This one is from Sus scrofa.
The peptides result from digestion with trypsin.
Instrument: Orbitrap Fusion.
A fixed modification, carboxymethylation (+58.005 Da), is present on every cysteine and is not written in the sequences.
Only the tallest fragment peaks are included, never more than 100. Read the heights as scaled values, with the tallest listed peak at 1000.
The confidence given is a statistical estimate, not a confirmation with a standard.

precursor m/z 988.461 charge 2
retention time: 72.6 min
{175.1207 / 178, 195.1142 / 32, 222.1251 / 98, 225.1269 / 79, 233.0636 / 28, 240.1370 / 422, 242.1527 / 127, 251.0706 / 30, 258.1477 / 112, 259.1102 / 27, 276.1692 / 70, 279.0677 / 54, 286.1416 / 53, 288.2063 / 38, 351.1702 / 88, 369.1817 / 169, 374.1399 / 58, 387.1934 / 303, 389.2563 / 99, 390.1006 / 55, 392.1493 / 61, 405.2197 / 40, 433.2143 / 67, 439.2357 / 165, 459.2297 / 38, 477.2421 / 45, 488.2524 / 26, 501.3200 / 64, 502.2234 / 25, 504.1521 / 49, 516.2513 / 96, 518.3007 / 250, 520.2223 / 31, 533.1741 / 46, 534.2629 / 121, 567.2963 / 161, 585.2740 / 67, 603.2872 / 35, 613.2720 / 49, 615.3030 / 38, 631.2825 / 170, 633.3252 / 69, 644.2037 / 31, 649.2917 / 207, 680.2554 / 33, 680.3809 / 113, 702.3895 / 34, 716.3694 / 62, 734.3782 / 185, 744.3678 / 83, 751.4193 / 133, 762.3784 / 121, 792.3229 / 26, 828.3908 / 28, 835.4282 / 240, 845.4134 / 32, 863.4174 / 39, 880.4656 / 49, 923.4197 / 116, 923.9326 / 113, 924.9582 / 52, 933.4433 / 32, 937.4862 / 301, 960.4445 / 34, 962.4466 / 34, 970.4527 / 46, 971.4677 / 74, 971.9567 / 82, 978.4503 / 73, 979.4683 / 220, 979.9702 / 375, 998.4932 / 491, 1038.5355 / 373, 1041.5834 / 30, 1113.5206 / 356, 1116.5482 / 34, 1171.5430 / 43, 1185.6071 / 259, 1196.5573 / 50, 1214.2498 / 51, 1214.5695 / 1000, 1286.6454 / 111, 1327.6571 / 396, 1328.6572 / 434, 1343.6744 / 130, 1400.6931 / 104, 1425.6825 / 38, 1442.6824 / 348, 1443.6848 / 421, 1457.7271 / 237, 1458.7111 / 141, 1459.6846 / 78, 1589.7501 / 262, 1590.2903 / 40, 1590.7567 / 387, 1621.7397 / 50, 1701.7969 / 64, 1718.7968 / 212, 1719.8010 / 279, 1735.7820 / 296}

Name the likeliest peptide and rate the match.
EKEFDITDYTTDETLR
ID confidence: 99%
Lower-ranked matches: none found

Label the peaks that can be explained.
y1 = 175.1207; b2-H2O = 240.1370; b2 = 258.1477; y2 = 288.2063; b3-H2O = 369.1817; internal EFD-H2O = 374.1399; b3 = 387.1934; y3 = 389.2563; internal EFD = 392.1493; internal KEF = 405.2197; internal FDIT = 477.2421; b4-H2O = 516.2513; y4 = 518.3007; b4 = 534.2629; b10-NH3++ = 613.2720; b5-H2O = 631.2825; y5 = 633.3252; b5 = 649.2917; y6-H2O = 716.3694; y6 = 734.3782; b6-H2O = 744.3678; b6 = 762.3784; y7 = 835.4282; b7-H2O = 845.4134; b7 = 863.4174; b8-H2O = 960.4445; b8 = 978.4503; precursor-H2O++ = 979.4683; precursor-NH3++ = 979.9702; y8 = 998.4932; y9 = 1113.5206; y10-H2O = 1196.5573; y10 = 1214.5695; y11 = 1327.6571; y11 isotope = 1328.6572; y12 = 1442.6824; y12 isotope = 1443.6848; y13 = 1589.7501; y13 isotope = 1590.7567; y14 = 1718.7968; y14 isotope = 1719.8010